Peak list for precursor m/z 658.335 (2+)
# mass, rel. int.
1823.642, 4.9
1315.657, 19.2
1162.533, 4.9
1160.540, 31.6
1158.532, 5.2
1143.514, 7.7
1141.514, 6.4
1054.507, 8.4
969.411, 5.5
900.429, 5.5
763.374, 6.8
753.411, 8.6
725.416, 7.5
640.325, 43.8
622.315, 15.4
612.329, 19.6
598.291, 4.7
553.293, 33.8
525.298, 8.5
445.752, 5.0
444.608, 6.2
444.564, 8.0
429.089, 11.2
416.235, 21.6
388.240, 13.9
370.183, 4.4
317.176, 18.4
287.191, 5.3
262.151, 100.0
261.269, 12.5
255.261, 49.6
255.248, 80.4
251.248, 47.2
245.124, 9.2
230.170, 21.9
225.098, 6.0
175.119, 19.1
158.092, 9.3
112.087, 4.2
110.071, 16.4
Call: [TMT6plex]-GEHSLWDSR
Est. probability: 99%
Theoretical neutral mass: 1314.6520 Da
Peak annotations:
- y1, 175.119
- y2, 262.151
- y6, 763.374
- y7, 900.429
- b1, 287.191
- b2, 416.235
- b3, 553.293
- b4, 640.325
- b5, 753.411
- b7, 1054.507
- y1-NH3, 158.092
- y2-NH3, 245.124
- b4-H2O, 622.315
- a2, 388.240
- a3, 525.298
- a4, 612.329
- a5, 725.416
- precursor, 1315.657
- int HS, 225.098
- Imm-H, 110.071
- Imm-R-NH3, 112.087
- whole tag, 230.170

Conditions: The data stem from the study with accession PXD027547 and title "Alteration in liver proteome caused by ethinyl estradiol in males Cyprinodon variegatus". Derived from Cyprinodon variegatus. Conditions of this sample: run type: fraction series; material: liver; sex: male; TMT mix: 5 ethinyl estradiol 100 ng/L pools and 5 solvent control (DMSO) pools; time: 7 days exposure. For digestion, trypsin was used. The instrument was LTQ Orbitrap Elite.